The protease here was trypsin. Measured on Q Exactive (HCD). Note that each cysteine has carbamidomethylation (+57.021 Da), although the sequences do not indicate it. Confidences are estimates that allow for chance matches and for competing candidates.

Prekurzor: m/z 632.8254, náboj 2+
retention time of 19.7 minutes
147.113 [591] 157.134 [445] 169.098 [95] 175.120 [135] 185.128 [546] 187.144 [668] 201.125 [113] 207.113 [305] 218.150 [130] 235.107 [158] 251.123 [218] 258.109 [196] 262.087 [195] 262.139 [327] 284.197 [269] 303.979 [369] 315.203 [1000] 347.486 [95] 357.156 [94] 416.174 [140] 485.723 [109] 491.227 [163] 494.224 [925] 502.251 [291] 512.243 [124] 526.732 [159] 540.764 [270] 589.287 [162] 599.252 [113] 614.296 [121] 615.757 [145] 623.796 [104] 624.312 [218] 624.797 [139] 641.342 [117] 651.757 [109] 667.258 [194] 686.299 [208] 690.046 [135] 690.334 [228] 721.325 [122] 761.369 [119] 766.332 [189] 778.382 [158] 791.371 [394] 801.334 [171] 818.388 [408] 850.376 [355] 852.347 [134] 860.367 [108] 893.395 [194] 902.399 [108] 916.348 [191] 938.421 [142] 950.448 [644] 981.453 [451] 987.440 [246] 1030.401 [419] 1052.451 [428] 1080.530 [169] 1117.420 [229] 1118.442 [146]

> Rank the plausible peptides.
ALVYGHHGDPAK - high

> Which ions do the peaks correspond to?
147.113 → y1
218.150 → y2
315.203 → y3
624.312 → y6
761.369 → y7
818.388 → y8
981.453 → y9
491.227 → y9++
1080.530 → y10
540.764 → y10++
185.128 → b2
284.197 → b3
641.342 → b6
950.448 → b9
201.125 → y2-NH3
157.134 → a2
Probably mixed in: TLNM(+15.99)TTSPEEK/2 at m/z 633.80, with y4 502.251, y5 589.287, y6 690.334, y9 1052.451